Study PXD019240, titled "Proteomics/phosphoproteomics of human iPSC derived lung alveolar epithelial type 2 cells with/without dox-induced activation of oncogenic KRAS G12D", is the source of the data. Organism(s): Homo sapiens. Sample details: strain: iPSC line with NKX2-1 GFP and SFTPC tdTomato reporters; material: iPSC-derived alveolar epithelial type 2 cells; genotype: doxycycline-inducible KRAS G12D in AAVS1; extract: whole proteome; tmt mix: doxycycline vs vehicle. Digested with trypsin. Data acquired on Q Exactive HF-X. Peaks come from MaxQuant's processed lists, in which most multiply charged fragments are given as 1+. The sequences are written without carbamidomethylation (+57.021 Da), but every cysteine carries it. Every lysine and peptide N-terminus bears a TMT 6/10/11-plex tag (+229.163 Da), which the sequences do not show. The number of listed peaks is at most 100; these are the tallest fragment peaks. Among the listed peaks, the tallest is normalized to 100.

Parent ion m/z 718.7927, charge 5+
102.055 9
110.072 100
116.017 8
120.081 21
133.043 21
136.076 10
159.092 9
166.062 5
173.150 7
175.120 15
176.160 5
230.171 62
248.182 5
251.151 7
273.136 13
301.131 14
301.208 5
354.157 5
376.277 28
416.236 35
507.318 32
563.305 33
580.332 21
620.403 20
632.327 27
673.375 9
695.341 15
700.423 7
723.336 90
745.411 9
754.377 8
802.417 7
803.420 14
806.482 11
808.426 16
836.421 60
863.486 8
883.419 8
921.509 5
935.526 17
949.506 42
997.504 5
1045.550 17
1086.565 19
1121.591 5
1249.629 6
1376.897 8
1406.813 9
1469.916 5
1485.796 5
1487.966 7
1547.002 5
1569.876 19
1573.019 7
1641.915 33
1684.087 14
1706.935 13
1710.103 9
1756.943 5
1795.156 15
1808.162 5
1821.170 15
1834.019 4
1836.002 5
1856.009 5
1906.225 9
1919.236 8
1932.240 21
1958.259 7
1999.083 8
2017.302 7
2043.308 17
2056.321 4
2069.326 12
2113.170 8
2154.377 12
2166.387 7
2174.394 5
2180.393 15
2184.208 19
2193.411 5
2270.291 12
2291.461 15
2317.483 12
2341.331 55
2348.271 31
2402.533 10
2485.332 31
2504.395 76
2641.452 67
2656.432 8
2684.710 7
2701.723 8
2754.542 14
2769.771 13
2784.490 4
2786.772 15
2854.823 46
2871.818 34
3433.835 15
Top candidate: ADFCIIHYAGKVDYKADEWLMK - 0.99
Elemental formula: C155[13C]16H261N33[15N]4O42S2; Mass error: -0.4 ppm; Explained intensity: 58%; Backbone bonds with an ion: 18 of 21; Precursor neutral mass: 3588.927 Da; Order not shown by the fragments: G10-K11, Y14-K15, A16-D17
Peaks accounted for: imm. H at 110.072; b4 at 723.336; y15 at 2504.395; y16 at 2641.452; tag ion at 230.171; b5 at 836.421; y14 at 2341.331; b6 at 949.506; b2 at 416.236; y9 at 1641.915; b3 at 563.305; y2 at 507.318; y1 at 376.277; imm. F at 120.081; imm. C(cam) at 133.043; y3 at 620.403; b7 at 1086.565; y5 at 935.526; a5 at 808.426; a4 at 695.341; y17 at 2754.542; internal-HY at 301.131; internal-HY-CO at 273.136; y13 at 2270.291; y4 at 806.482; imm. Y at 136.076; internal-KADE at 673.375; imm. W at 159.092; imm. E at 102.055; internal-IH at 251.151; b8 at 1249.629; y10 at 1756.943; b1 at 301.208; y7 at 1121.591; y11 at 1856.009; a6 at 921.509; b12 at 1834.019; b18 at 2784.490